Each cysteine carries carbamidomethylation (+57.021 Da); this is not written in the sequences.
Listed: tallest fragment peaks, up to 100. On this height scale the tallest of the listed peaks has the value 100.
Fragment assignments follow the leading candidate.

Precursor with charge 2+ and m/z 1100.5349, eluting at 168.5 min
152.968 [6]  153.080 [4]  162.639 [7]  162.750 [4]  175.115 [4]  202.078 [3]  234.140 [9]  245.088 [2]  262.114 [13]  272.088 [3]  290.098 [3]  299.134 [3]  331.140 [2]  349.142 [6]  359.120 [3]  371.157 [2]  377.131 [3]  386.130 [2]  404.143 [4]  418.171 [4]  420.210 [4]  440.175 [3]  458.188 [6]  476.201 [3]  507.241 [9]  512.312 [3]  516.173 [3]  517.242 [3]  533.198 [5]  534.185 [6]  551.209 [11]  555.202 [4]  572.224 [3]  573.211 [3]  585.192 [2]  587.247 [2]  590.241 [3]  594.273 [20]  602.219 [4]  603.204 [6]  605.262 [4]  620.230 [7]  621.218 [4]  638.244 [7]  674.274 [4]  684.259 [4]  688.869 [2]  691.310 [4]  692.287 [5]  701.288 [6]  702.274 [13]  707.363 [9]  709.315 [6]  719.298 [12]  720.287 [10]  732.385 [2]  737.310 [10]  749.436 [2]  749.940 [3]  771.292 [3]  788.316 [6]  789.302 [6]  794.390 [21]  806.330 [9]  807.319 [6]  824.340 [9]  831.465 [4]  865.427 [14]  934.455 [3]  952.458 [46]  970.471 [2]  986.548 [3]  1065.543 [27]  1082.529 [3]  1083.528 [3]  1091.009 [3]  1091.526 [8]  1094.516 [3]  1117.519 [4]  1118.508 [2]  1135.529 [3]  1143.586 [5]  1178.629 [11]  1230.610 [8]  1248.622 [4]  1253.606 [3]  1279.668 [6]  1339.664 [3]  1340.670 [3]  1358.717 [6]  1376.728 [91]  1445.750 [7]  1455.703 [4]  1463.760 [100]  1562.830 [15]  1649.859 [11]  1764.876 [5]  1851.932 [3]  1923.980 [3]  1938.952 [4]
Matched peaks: int(SSD-H2O) (272.088); int(SSD) (290.098); b3-H2O (331.140); int(SSDS) (377.131); int(NSSD) (404.143); b4-H2O (418.171); y4 (420.210); y5 (507.241); int(PTLLS) (512.312); b5-H2O (533.198); b5-NH3 (534.185); b5 (551.209); y6 (594.273); b6-H2O (620.230); b6-NH3 (621.218); b6 (638.244); y14^2 (688.869); y7 (707.363); a7 (709.315); b7-H2O (719.298); b7-NH3 (720.287); y15^2 (732.385); b7 (737.310); y8 (794.390); b8-H2O (806.330); b8-NH3 (807.319); b8 (824.340); y9 (865.427); y10-H2O (934.455); y10 (952.458); y11 (1065.543); prec-H2O^2 (1091.526); b11-H2O (1117.519); b11-NH3 (1118.508); b11 (1135.529); y12 (1178.629); b12-H2O (1230.610); b12 (1248.622); y13 (1279.668); y14-H2O (1358.717); y14 (1376.728); y15-H2O (1445.750); y15 (1463.760); y16 (1562.830); y17 (1649.859); y18 (1764.876); y20 (1938.952)
Matches:
  FNSSDSVSPTLLSASLSSADSK (99%)
Modifications: none; Chemical formula: C92H150N24O38; Precursor error: +0.4 ppm; Intensity explained: 72%; Backbone bonds with an ion: 16 of 21; Stretches of unproven order: F1-N2, A19-K22

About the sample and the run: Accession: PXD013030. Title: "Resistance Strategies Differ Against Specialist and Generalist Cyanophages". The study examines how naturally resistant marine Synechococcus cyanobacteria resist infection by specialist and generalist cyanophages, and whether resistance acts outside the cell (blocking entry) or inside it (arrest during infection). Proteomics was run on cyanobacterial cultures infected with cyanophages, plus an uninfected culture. Conditions of this sample: organism: Synechococcus; treatment: cyanophage infection. The digesting enzyme was trypsin. The instrument was Q Exactive, and the fragmentation method was HCD.